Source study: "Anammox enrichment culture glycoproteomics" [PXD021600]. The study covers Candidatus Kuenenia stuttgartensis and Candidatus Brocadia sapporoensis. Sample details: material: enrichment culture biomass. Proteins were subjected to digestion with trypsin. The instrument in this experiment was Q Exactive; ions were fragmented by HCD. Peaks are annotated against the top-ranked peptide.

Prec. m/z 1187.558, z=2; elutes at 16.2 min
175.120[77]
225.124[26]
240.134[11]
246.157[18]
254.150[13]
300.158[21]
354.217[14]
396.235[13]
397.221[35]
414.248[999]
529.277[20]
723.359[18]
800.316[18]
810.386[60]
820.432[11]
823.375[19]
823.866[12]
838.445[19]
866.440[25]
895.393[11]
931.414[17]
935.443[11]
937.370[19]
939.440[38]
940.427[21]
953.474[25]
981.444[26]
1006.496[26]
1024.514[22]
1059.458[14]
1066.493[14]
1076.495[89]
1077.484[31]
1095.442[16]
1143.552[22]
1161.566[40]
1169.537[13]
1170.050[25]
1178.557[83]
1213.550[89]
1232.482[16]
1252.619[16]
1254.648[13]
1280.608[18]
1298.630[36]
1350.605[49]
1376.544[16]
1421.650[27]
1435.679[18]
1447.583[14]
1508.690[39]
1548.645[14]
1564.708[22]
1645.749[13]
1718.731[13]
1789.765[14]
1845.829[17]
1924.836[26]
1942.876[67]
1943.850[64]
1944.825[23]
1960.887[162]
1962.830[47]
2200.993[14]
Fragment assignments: {"175.12": "y1+ +R", "246.16": "y2+ +A", "414.25": "y4+ +PA", "529.28": "y5+ +D", "723.36": "y7+ +GH", "810.39": "y8+ +S", "939.44": "y9+ +E", "1076.50": "y10+ +H", "1213.55": "y11+ +H", "1350.61": "y12+ +H", "1421.65": "y13+ +A", "1508.69": "y14+ +S", "1645.75": "y15+ +H", "823.38": "y15++", "1789.77": "y17+ +GS", "895.39": "y17++", "981.44": "y19++ +TA", "1066.49": "y21++ +GI", "300.16": "b3+ +ELG", "866.44": "b9+", "953.47": "b10+ +S", "1024.51": "b11+ +A", "1161.57": "b12+ +H", "1298.63": "b13+ +H", "1435.68": "b14+ +H", "1564.71": "b15+ +E", "1845.83": "b18+ +SGH", "1960.89": "b19+ +D", "396.24": "y4-H2O+", "397.22": "y4-NH3+", "1059.46": "y10-NH3+", "1943.85": "y19-H2O+", "1944.83": "y19-NH3+", "225.12": "b2-H2O+", "935.44": "b10-H2O+", "1006.50": "b11-H2O+", "1143.55": "b12-H2O+", "1280.61": "b13-H2O+", "1942.88": "b19-H2O+", "838.45": "a9+", "1178.56": "prec-H2O++", "240.13": "int(PAA)"}
Shortlist:
* ELGITAGSHSAHHHESGHDPAAR	0.99
Chemical formula: C98H148N36O34
Measured neutral mass: 2373.101 Da
Order taken from the database: E1-L2, T5-A6, G7-S8, G17-H18, P20-A21